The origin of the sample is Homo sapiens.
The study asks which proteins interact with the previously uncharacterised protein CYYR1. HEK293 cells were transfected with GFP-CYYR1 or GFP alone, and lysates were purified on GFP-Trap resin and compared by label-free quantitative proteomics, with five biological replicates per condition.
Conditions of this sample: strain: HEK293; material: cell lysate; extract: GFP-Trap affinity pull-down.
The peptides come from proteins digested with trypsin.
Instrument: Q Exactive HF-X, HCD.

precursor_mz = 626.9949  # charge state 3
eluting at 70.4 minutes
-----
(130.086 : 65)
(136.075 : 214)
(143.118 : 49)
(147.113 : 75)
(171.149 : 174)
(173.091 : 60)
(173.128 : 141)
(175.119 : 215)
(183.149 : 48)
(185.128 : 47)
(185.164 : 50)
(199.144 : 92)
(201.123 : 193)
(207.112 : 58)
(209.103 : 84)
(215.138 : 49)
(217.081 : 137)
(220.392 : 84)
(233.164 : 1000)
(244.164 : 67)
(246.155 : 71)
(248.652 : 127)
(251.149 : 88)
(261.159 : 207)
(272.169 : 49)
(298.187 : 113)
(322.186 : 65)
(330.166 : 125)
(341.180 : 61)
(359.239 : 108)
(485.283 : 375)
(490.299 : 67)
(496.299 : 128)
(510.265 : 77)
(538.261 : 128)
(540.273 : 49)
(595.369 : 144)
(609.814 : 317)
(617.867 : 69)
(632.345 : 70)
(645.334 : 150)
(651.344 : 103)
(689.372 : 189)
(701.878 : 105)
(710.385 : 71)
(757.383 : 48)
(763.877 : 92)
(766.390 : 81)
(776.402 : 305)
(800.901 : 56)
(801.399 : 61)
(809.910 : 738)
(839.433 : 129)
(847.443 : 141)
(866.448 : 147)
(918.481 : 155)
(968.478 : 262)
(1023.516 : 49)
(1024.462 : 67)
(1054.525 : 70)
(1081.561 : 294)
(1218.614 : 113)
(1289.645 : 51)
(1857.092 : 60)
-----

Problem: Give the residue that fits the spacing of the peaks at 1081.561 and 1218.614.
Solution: The interval measures 137.053 and matches histidine (H), residue mass 137.059.

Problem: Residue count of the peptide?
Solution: The peptide has 16 residues.

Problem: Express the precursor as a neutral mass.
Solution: That works out to 1877.963 Da: (m/z − 1.00728) × 3.

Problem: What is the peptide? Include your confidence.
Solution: FLSELAHLEEDVHLAR
Confidence in the match: firm

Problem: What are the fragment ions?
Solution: int. LS-CO (173.128); y1 (175.119); int. LA (185.128); int. LS (201.123); int. AH (209.103); int. SE (217.081); a2 (233.164); y2 (246.155); y4^2 (248.652); int. HL (251.149); b2 (261.159); y5^2 (298.187); int. LAH (322.186); int. LSE (330.166); y3 (359.239); y4 (496.299); y14^3 (540.273); y5 (595.369); y10^2 (609.814); y11^2 (645.334); y12^2 (701.878); y6 (710.385); y13-H2O^2 (757.383); y13^2 (766.390); y14-H2O^2 (800.901); y14-NH3^2 (801.399); y14^2 (809.910); y7 (839.433); y15^2 (866.448); y8 (968.478); y9 (1081.561); y10 (1218.614); y11 (1289.645)